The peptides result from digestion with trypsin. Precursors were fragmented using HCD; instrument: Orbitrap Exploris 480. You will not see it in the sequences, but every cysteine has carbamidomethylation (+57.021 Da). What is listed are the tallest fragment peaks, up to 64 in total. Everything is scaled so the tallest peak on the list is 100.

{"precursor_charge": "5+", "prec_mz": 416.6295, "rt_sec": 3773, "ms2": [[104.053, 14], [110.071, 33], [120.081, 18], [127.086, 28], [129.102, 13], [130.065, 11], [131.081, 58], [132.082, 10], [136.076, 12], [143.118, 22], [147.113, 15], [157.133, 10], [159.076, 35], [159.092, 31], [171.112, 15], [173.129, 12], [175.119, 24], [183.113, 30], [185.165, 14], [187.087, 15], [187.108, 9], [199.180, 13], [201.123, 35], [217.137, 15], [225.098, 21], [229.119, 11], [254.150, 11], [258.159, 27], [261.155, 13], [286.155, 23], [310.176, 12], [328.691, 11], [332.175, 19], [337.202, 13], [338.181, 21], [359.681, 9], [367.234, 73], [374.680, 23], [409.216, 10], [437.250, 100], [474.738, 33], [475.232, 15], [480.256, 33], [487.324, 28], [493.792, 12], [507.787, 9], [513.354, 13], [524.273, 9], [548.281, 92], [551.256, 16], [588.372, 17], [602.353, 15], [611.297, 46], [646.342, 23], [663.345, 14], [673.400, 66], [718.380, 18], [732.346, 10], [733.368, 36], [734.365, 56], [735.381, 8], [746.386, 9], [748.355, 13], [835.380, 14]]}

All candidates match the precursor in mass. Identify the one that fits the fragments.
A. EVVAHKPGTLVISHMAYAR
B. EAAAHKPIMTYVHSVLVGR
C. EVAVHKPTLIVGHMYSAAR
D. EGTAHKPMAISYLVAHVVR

Answer: A, EVVAHKPGTLVISHMAYAR. The b and y ion matches total 10 for A, 1 for B, 3 for C and 1 for D.

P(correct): 99%
Ions assigned: int VISH (437.25), y5 (611.30), a2 (201.12), imm(H) (110.07), y4 (480.26), y8++ (474.74), y1 (175.12), y6++ (374.68), int ISH (338.18), y7 (835.38), imm(M) (104.05), y6 (748.36), b3-H2O (310.18), imm(Y) (136.08), b2 (229.12), y3 (409.22), y9++ (524.27), b10-H2O++ (507.79)